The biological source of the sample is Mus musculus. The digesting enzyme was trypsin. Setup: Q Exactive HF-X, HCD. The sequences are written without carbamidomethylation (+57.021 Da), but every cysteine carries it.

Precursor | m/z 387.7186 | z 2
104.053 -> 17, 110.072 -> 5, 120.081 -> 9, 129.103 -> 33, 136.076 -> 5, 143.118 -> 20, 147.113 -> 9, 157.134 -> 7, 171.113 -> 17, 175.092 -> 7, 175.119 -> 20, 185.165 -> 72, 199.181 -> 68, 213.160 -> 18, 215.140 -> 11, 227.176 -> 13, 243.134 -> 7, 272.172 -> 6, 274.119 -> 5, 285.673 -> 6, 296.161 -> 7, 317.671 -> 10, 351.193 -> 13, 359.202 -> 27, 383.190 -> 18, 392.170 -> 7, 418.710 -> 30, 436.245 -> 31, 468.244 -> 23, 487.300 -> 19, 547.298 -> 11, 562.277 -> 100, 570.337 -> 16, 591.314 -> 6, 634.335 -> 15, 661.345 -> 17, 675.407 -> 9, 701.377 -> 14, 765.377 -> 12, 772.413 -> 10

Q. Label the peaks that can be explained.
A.
175.119 y1
392.170 y3
562.277 y5
661.345 y6
213.160 b2
185.165 a2

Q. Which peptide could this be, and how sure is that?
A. LVGLCGR (0.98)
Looks chimeric with: LIVAMM(+15.99)KPSR, 3+, precursor 387.89. Ions: b2 227.176, y3 359.202, y4 487.300, y5 634.335, y6 765.377